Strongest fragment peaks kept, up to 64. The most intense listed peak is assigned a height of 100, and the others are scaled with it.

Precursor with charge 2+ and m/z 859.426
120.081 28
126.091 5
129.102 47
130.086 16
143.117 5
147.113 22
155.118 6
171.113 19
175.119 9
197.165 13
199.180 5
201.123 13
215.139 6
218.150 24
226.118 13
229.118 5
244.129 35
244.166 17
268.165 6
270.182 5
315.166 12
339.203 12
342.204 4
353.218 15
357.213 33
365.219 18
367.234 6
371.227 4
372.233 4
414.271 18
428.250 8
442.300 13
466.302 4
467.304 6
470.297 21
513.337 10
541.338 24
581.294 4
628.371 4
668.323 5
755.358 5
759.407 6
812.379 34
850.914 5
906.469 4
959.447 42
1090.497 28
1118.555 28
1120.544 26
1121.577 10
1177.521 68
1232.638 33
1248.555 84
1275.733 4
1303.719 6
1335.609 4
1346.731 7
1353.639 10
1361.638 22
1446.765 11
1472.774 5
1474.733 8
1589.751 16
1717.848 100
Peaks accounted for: 1717.848: p | 1248.555: y12 | 1177.521: y11 | 129.102: y1-H2O | 959.447: y9 | 244.129: b2 | 812.379: y8 | 357.213: b3 | 1090.497: y10 | 120.081: imm. F | 1120.544: b11-NH3 | 541.338: b5 | 218.150: y2 | 1361.638: y13 | 147.113: y1 | 470.297: b4 | 365.219: y3 | 130.086: y1-NH3 | 1589.751: y15 | 442.300: a4 | 201.123: y2-NH3 | 226.118: b2-H2O | 339.203: b3-H2O | 1353.639: b13 | 513.337: a5 | 1474.733: y14 | 759.407: b7 | 229.118: internal DL | 755.358: y7 | 850.914: p-NH3^2+ | 668.323: y6 | 342.204: internal DLL | 581.294: y5 | 628.371: b6 | 906.469: b8
Rank 1: KDLLASMFGSSSEFAK - 99%
Modifications: none
Elemental formula: C76H120N18O25S
Explained intensity: 74%
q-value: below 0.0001
Species: Nitrososphaera viennensis
Measured neutral mass: 1716.837 Da

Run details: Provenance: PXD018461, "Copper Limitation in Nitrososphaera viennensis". The sample was sourced from Nitrososphaera viennensis EN76. The protein sample was treated with trypsin for digestion. What were the spectra measured on? Q Exactive Plus. Processing: isotope clusters collapsed and converted to charge 1; other peaks left as measured.